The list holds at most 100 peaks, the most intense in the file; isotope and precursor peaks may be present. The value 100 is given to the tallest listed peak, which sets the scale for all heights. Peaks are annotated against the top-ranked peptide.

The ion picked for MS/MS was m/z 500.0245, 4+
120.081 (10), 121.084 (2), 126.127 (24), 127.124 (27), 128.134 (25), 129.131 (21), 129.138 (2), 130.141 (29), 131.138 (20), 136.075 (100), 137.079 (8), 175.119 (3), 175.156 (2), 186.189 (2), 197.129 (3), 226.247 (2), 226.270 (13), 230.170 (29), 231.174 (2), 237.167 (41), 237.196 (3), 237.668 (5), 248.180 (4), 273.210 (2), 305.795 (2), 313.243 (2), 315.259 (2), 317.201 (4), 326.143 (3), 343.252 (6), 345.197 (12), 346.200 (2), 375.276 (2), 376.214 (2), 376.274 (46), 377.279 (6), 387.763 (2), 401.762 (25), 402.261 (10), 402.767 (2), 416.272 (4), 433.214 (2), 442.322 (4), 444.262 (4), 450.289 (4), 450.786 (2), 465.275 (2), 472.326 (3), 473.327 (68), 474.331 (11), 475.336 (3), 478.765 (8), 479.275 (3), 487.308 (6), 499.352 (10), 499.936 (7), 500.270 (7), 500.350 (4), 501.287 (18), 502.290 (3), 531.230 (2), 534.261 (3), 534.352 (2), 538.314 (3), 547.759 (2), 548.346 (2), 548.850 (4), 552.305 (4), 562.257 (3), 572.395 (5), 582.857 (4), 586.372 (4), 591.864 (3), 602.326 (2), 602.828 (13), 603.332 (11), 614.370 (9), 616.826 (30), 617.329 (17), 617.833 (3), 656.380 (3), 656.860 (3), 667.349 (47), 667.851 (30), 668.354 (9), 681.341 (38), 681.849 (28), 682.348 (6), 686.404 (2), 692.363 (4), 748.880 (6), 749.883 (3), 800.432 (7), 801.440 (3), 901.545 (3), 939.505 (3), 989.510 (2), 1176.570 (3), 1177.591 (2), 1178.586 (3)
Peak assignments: 376.274 = y1, 473.327 = y2, 237.167 = y2²⁺, 692.363 = y9²⁺, 345.197 = b1, 444.262 = b2, 614.370 = b4, 800.432 = b6, 478.765 = b7²⁺, 552.305 = b8²⁺, 616.826 = b9²⁺, 681.341 = b10²⁺, 939.505 = b7-NH3, 317.201 = a1, 416.272 = a2, 586.372 = a4, 562.257 = internal RFEE, 120.081 = imm F, 136.075 = imm Y, 230.170 = tag ion, 126.127 = reporter, 127.124 = reporter, 128.134 = reporter, 129.131 = reporter, 129.138 = reporter, 130.141 = reporter, 131.138 = reporter, 121.084 = imm F iso1, 137.079 = imm Y iso1, 231.174 = tag ion iso1, 237.668 = y2²⁺ iso1, 346.200 = b1 iso1, 377.279 = y1 iso1, 474.331 = y2 iso1, 475.336 = y2 iso2, 617.329 = b9²⁺ iso1, 617.833 = b9²⁺ iso2, 681.849 = b10²⁺ iso1, 682.348 = b10²⁺ iso2, 801.440 = b6 iso1
Top hit: (tmt)-DVGLADRFEEYPK(tmt)
Estimated confidence: 99%
Also possible: n/a
Molecular formula: C85[13C]8H143N19[15N]2O27
Calculated mass: 1996.0671 Da
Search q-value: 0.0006
Protein: N(6)-adenosine-methyltransferase non-catalytic subunit METTL14 (METTL14, Q9HCE5)
Position in protein: 136-148
Neutral mass: 1996.069 Da
Stretches of unproven order: G3-L4, A5-D6

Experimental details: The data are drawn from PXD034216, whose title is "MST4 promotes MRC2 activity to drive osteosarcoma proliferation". Sample source (organism): Homo sapiens. Conditions of this sample: strain: SaOS-2; material: osteosarcoma cells; tmt mix: MST4 overexpression and empty vector control, three replicates each. The protease here was trypsin. The mass spectrometer used was Orbitrap Fusion, with HCD as the fragmentation method.